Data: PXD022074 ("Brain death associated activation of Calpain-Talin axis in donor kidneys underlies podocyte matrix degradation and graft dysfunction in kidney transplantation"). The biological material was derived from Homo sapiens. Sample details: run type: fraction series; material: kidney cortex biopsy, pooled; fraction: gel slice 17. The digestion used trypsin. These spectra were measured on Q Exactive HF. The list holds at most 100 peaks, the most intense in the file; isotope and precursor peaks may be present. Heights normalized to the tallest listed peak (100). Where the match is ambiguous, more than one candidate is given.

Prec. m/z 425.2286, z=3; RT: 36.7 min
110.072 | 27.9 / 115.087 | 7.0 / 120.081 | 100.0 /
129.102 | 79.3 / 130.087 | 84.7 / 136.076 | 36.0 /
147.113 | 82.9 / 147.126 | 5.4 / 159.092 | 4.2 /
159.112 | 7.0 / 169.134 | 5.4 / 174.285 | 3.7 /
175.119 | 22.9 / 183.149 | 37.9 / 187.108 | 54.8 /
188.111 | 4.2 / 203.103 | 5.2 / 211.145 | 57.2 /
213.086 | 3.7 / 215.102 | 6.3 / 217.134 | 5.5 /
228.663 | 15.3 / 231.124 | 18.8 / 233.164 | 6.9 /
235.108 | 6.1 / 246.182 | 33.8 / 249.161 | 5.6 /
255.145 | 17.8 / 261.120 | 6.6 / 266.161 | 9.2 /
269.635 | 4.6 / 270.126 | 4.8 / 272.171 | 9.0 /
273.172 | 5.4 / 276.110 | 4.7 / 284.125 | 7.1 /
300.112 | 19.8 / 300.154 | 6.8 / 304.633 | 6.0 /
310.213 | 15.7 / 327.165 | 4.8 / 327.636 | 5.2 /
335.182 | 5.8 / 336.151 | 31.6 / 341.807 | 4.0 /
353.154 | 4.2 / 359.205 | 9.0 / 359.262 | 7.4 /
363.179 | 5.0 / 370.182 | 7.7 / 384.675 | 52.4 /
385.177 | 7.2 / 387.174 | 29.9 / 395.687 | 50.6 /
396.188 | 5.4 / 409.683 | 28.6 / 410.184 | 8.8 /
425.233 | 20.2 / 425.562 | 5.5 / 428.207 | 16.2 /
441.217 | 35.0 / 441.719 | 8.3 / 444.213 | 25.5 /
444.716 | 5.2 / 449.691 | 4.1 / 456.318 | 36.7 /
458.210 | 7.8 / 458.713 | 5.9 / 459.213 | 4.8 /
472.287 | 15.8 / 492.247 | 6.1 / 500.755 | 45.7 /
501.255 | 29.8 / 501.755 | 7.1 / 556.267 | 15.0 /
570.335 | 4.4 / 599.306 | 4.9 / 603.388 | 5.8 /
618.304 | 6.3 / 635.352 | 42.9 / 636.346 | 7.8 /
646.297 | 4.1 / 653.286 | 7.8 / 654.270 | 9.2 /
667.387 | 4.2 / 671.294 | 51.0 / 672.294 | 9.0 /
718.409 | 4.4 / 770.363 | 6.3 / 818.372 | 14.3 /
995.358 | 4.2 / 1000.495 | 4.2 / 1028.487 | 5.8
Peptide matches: {"C(pyrocam)RKQDFPLVK": "75%"}
Precursor neutral mass: 1272.664 Da
Explained peaks: 120.081: immonium F, 129.102: y1-18, 130.087: y1-17, 147.113: y1, 183.149: int PL-28, 211.145: int PL, 228.663: y4^2, 246.182: y2, 269.635: b4-18^2, 270.126: b4-17^2, 300.112: b2, 310.213: int PLV, 327.636: b5-17^2, 336.151: b5^2, 359.262: y3, 409.683: b6^2, 410.184: b6^2 M+1, 428.207: b3, 449.691: b7-17^2, 456.318: y4, 458.210: b7^2, 458.713: b7^2 M+1, 459.213: b7^2 M+2, 556.267: b4, 603.388: y5, 653.286: b5-18, 654.270: b5-17, 671.294: b5, 672.294: b5 M+1, 718.409: y6, 818.372: b6, 1028.487: b8